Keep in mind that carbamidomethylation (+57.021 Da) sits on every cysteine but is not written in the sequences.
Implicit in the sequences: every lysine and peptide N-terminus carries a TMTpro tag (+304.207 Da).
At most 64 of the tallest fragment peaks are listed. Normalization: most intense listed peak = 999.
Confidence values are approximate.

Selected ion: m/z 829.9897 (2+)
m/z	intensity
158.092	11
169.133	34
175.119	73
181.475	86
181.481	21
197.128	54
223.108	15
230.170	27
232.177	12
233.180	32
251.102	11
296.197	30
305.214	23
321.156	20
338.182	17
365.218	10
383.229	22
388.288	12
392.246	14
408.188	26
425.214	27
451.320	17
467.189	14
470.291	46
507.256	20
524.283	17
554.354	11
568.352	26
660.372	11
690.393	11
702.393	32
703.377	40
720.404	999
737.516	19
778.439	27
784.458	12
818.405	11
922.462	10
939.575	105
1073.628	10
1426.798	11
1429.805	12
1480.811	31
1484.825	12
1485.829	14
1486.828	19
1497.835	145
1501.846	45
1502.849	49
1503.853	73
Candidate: KSDPVVSYR
Probability: 0.99
Mods: only the fixed ones | Molecular formula: C62[13C]14H125N15[15N]4O21 | Monoisotopic mass: 1657.9649 Da | Precursor mass error: -0.0 ppm | Intensity explained: 68% | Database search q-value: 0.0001 | Precursor neutral mass: 1657.965 Da
Fragment matches:
158.092: y(1)-NH3
169.133: internal PV-CO
175.119: y(1)
197.128: internal PV
223.108: internal SY-CO
251.102: internal SY
296.197: internal PVV
305.214: tag ion
321.156: y(2)-NH3
338.182: y(2)
383.229: internal PVVS
408.188: y(3)-NH3
425.214: y(3)
507.256: y(4)-NH3
524.283: y(4)
568.352: b(5) 2+
702.393: y(6)-H2O
703.377: y(6)-NH3
720.404: y(6)
737.516: b(1)
818.405: y(7)-NH3
922.462: y(8)
939.575: b(3)

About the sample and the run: Organisms in this study: Homo sapiens and Mus musculus. Sample conditions: run type: fraction series; material: hippocampus; tmt channels: wild type and Crbn knockout mice (4 each); fraction: 14. Protein digestion was performed with trypsin. Measured on Orbitrap Eclipse (HCD).